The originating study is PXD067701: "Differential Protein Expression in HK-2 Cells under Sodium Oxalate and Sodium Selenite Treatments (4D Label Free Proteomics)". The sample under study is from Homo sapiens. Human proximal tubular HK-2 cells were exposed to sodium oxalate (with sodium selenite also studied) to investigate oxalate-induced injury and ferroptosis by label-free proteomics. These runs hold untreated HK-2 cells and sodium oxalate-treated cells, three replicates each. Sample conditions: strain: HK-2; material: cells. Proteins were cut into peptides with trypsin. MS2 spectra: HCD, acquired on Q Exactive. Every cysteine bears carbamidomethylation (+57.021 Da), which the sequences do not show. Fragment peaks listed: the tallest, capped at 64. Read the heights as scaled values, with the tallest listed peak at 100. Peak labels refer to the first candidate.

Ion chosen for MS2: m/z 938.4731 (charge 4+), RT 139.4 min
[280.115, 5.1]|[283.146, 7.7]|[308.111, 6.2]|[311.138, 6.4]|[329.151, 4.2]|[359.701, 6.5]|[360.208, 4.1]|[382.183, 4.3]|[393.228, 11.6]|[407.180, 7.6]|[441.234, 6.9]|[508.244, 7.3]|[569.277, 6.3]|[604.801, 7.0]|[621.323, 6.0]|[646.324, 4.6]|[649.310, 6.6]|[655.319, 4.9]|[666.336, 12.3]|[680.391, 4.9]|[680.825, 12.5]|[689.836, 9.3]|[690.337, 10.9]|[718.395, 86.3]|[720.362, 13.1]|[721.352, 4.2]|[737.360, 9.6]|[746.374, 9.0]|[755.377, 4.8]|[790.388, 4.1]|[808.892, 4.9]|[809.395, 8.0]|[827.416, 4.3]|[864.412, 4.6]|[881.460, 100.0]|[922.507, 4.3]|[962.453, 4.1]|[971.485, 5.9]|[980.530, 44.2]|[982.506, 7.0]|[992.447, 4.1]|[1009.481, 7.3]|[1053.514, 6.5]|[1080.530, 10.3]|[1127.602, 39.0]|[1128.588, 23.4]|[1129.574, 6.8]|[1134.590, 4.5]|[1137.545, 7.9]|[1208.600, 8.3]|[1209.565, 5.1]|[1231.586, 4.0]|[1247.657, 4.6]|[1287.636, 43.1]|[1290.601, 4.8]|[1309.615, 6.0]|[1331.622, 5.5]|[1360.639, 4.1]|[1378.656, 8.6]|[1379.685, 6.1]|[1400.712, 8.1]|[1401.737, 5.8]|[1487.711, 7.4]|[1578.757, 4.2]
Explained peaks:
569.28	y4
666.34	y5 +P
971.49	y8 +GFT
808.89	y13(2+)
962.45	y16(2+) +SGY
1231.59	y22(2+)
864.41	y23(3+) +E
646.32	b5
649.31	y5-NH3
809.40	y13(2+) isotope
Candidate sequences:
1. LQFWAVTAENEPSAGLLSGYPFQCLGFTPEHQR, probability 90%
Modifications: only the fixed ones
Chemical formula: C171H248N44O50S
Calculated mass: 3749.7937 Da
Bond coverage: 8 of 32
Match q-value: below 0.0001
Source protein: Lysosomal acid glucosylceramidase (GBA1, P04062)
Taxon: Homo sapiens
Stretches of unproven order: L1-A5, V6-N10, P12-L17, S18-Y20, P21-L25, G26-T28, E30-R33